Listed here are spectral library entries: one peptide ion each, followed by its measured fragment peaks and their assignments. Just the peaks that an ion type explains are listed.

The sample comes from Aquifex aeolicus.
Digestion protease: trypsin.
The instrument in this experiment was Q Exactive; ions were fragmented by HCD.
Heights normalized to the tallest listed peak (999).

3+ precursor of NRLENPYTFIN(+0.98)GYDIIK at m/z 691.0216
260.1965   103 "y2+"
362.6898   109 "b6++"
451.1486   120 "internal-N(+0.98)GYD"
485.7400   96 "b8-H2O++"
494.7457   124 "b8++"
513.2784   118 "b4+"
627.3212   999 "b5+"
708.3932   151 "y6+"
823.4191   694 "y7+"
887.4362   146 "b7+"
936.5015   255 "y8+"
970.4749   225 "b8-H2O+"
988.4847   167 "b8+"
1083.5715   170 "y9+"
1135.5526   204 "b9+"
1184.6178   223 "y10+"
Match confidence: almost certain, 98%